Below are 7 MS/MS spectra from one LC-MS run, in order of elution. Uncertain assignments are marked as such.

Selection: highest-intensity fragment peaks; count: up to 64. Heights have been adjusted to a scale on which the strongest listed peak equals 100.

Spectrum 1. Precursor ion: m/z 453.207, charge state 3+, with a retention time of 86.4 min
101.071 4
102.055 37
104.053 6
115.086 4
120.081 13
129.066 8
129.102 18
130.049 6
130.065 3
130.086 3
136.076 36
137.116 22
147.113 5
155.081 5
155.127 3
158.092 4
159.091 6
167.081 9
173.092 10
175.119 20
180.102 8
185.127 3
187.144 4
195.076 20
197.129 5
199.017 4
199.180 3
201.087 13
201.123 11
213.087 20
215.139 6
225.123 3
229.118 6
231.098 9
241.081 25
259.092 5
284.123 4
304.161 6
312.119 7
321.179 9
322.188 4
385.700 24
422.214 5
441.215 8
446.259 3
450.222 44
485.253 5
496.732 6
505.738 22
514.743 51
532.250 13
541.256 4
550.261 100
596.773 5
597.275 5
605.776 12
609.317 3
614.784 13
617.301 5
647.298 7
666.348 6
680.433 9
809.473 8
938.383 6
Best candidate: EQ(deam)AEEERYFR, very high
Calculated mass: 1356.5946 Da
Share of listed intensity explained: 62%
Bond coverage: 9 of 9
Peak identities:
102.055 a1+
120.081 imm(F)
136.076 imm(Y)
158.092 y1-NH3+
173.092 internal Q(deam)A-CO
175.119 y1+
201.087 internal Q(deam)A
231.098 a2+
241.081 b2-H2O+
259.092 b2+
312.119 b3-H2O+
321.179 y4++
322.188 y2+
385.700 y5++
441.215 y6-H2O++
450.222 y6++
485.253 y3+
505.738 y7-H2O++
514.743 y7++
541.256 y8-H2O++
550.261 y8++
605.776 y9-H2O++
614.784 y9++

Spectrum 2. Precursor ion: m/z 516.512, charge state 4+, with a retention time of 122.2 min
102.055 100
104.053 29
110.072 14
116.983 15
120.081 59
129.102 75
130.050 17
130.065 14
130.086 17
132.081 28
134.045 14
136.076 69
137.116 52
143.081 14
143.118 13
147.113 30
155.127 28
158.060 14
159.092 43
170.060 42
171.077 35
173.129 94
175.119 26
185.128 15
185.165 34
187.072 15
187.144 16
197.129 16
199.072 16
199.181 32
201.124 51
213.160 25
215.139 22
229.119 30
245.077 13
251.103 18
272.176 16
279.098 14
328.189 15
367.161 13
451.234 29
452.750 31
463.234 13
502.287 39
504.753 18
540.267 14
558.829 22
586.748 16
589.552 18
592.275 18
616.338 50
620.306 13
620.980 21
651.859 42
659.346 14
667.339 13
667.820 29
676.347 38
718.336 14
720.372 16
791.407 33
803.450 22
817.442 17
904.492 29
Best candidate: WKDSDEADLVLAKEANMK, very high
Calculated mass: 2062.0041 Da
Share of listed intensity explained: 34%
Bond coverage: 10 of 17
Peak identities:
102.055 imm(E)
104.053 imm(M)
129.102 y1-H2O+
130.086 y1-NH3+
147.113 y1+
159.092 imm(W)
328.189 internal DLV
452.750 y8++
463.234 y4+
502.287 y9++
558.829 y10++
592.275 y5+
616.338 y11++
651.859 y12++
720.372 y6+
791.407 y7+
904.492 y8+

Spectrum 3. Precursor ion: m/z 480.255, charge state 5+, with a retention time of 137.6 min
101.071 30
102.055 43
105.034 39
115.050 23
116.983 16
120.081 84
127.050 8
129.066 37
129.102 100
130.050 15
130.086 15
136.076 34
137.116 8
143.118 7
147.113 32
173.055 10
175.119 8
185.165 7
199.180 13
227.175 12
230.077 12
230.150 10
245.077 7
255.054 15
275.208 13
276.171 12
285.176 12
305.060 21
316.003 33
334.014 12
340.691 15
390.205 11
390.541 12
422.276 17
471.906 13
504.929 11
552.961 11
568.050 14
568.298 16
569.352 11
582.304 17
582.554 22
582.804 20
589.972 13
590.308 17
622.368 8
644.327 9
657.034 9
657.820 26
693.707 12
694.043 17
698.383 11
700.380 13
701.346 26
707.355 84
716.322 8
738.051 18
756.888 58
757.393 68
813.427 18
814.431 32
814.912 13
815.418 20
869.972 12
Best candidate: AGGDETKLLVVDRETDEFFKK, very high
Calculated mass: 2396.2224 Da
Share of listed intensity explained: 52%
Bond coverage: 11 of 20
Peak identities:
101.071 a2+
102.055 imm(E)
120.081 imm(F)
129.066 b2+
129.102 y1-H2O+
130.086 y1-NH3+
147.113 y1+
230.077 internal GGD
275.208 y2+
285.176 y4++
340.691 y5-H2O++
422.276 y3+
471.906 y11+++
504.929 y12+++
657.820 y10++
698.383 y5+
707.355 y11++
738.051 y18+++
756.888 y12++
757.393 y12++ 13C
869.972 y14++

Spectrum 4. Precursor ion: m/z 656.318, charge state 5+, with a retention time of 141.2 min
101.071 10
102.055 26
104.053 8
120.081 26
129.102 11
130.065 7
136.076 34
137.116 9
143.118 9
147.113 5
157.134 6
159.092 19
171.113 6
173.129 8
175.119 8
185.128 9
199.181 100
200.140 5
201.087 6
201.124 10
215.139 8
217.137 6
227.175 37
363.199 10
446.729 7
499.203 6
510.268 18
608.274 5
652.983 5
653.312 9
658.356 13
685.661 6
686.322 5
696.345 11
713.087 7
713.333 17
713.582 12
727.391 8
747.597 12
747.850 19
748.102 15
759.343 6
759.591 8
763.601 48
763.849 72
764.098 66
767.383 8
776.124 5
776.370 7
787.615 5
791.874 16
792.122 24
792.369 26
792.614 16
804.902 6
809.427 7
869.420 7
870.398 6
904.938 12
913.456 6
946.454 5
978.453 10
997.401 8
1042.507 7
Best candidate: ILSDMRSQYEVM(ox)AEQNRKDAEAWFTSR, high
Calculated mass: 3276.5292 Da
Share of listed intensity explained: 40%
Bond coverage: 11 of 26
Peak identities:
101.071 imm(Q)
102.055 imm(E)
104.053 imm(M)
120.081 imm(F)
136.076 imm(Y)
159.092 imm(W)
175.119 y1+
199.181 a2+
227.175 b2+
363.199 y3+
510.268 y4+
653.312 b11-NH3++
685.661 y17+++
696.345 y5+
767.383 y6+
804.902 y13++
869.420 y14++
904.938 y15++
913.456 b8-H2O+
946.454 y16-CH4SO++
978.453 y16++

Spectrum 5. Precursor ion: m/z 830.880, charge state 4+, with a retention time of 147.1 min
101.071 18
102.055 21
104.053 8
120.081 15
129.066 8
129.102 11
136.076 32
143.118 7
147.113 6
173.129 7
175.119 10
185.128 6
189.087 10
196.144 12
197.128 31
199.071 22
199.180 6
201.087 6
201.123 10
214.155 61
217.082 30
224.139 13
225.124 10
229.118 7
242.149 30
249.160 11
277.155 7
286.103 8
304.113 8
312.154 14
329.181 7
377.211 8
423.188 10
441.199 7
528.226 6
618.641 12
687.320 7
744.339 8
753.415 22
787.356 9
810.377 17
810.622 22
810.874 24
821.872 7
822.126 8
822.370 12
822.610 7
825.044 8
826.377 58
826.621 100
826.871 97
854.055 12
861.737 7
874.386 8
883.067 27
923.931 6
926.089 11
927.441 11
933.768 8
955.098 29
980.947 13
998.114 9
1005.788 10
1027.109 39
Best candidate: QLSESESSLEM(ox)DDERYFNEMSAQGLRPR, low / QLSESESSLEMDDERYFNEM(ox)SAQGLRPR, very low
Same sequence; the site is what is uncertain.
Peak identities (first sequence):
101.071 a1+
102.055 imm(E)
104.053 imm(M)
120.081 imm(F)
136.076 imm(Y)
173.129 internal LS-CO
175.119 y1+
189.087 internal SE-CO
199.071 internal SE-H2O
201.123 internal LS
214.155 a2+
217.082 internal SE
224.139 b2-H2O+
225.124 b2-NH3+
242.149 b2+
286.103 internal SES-H2O
304.113 internal SES
312.154 b3-NH3+
329.181 b3+
441.199 b4-NH3+
528.226 b5-NH3+
618.641 y15+++
744.339 y18+++
787.356 y19+++
825.044 y20+++
826.377 p-H2O++++
826.621 p-NH3++++
826.871 p-NH3++++ 13C
854.055 y21+++
883.067 y22+++
926.089 y23+++
927.441 y15++
955.098 y24+++
998.114 y25+++
1027.109 y26+++

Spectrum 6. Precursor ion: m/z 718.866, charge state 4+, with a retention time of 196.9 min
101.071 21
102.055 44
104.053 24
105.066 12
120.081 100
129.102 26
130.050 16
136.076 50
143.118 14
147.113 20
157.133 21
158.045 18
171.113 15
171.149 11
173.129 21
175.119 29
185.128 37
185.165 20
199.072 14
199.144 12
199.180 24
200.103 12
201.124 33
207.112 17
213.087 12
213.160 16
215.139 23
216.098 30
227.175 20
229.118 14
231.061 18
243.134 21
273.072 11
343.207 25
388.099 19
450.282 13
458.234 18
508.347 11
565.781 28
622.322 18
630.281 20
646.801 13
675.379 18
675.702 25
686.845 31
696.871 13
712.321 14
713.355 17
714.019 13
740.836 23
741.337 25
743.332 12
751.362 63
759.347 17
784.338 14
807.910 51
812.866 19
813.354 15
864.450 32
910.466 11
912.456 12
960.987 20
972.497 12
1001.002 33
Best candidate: IATETDQIGSEIIEELGEQRDQLER, high
Calculated mass: 2871.4098 Da
Share of listed intensity explained: 33%
Bond coverage: 11 of 24
Peak identities:
101.071 imm(Q)
102.055 imm(E)
157.133 a2+
175.119 y1+
185.128 b2+
458.234 y11+++
565.781 y9++
622.322 y10++
686.845 y11++
741.337 b7-H2O+
751.362 y12++
759.347 b7+
807.910 y13++
864.450 y14++
972.497 y16++
1001.002 y17++

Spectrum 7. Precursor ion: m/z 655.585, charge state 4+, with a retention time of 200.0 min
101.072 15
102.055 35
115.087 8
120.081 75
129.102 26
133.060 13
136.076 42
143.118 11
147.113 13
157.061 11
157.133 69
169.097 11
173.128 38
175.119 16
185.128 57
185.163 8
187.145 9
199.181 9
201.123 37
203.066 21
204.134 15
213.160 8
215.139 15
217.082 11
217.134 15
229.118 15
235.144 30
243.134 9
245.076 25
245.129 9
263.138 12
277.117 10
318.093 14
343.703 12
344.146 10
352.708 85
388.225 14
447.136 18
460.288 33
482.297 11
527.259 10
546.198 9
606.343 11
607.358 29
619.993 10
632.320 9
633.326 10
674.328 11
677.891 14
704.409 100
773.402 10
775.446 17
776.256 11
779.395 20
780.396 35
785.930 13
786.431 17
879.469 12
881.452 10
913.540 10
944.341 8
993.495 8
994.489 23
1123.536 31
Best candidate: SDDEVDDPAVELKQFGVAPFTIAR, high
Calculated mass: 2618.2864 Da
Share of listed intensity explained: 39%
Bond coverage: 10 of 23
Peak identities:
101.072 imm(Q)
102.055 imm(E)
120.081 imm(F)
175.119 y1+
203.066 b2+
318.093 b3+
343.703 y6-H2O++
344.146 internal DEV
352.708 y6++
388.225 y7++
447.136 b4+
460.288 y4+
607.358 y5+
704.409 y6+
775.446 y7+
776.256 b7+
944.341 b9+

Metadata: Species sampled: Homo sapiens. The sample: material: breast tumour tissue (FFPE) spiked with super-SILAC mix. For digestion, trypsin was used. Ion dissociation was performed by HCD.